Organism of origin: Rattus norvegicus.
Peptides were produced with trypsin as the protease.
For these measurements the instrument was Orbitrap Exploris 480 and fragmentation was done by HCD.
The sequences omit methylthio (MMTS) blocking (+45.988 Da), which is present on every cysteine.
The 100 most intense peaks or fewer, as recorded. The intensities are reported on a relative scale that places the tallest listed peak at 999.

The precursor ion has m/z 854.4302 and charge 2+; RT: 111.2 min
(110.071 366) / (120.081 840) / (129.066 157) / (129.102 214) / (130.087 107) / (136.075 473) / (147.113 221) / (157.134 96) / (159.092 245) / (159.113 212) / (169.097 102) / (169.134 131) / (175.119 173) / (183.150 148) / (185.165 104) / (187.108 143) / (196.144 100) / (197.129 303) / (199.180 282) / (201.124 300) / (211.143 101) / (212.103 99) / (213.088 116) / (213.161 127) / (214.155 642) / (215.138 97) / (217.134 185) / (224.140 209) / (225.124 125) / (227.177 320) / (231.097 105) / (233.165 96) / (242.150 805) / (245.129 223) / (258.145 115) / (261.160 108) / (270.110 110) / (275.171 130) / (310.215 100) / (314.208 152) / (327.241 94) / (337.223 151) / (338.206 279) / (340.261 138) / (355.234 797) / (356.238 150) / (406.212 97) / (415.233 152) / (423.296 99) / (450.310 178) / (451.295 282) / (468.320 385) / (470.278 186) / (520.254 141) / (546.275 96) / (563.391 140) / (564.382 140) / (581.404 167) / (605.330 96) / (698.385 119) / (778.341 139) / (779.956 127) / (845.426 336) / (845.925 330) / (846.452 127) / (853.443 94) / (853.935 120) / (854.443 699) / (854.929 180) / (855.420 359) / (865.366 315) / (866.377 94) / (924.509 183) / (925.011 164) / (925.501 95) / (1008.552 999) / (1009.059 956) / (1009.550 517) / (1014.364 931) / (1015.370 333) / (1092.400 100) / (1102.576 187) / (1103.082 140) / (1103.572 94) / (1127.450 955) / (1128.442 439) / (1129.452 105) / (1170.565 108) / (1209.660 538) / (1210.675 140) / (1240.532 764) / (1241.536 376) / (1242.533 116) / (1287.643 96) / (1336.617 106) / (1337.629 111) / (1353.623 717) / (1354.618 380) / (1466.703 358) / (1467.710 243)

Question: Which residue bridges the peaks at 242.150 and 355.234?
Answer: The spacing of 113.084 matches leucine or isoleucine (L/I), whose residue mass is 113.084.

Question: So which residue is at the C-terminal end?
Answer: Lysine (K)

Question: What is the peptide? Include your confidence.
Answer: QLILLLCSEENMQK
Probability correct: 0.99

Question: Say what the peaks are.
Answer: 129.102 is y1-18 | 130.087 is y1-17 | 147.113 is y1 | 199.180 is int LI-28 | 214.155 is a2 | 224.140 is b2-18 | 225.124 is b2-17 | 227.177 is int LI | 242.150 is b2 | 258.145 is y2-17 | 275.171 is y2 | 327.241 is a3 | 337.223 is b3-18 | 338.206 is b3-17 | 340.261 is int LIL | 355.234 is b3 | 356.238 is b3 isotope | 406.212 is y3 | 450.310 is b4-18 | 451.295 is b4-17 | 468.320 is b4 | 520.254 is y4 | 563.391 is b5-18 | 564.382 is b5-17 | 581.404 is b5 | 778.341 is y6 | 845.426 is parent-18^2 | 845.925 is parent-18^2 isotope | 865.366 is y7 | 866.377 is y7 isotope | 1014.364 is y8 | 1015.370 is y8 isotope | 1127.450 is y9 | 1240.532 is y10 | 1241.536 is y10 isotope | 1242.533 is y10 2nd isotope | 1353.623 is y11 | 1354.618 is y11 isotope | 1466.703 is y12 | 1467.710 is y12 isotope

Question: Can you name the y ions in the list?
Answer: y1, y2, y3, y4, y6, y7, y8, y9, y10, y11 and y12.

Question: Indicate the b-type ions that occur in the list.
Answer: b2, b3, b4 and b5.

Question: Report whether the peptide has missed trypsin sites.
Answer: There are none.

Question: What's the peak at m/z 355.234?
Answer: The peak at m/z 355.234 is assigned to b3, which represents the first 3 residues (QLI), charge 1+.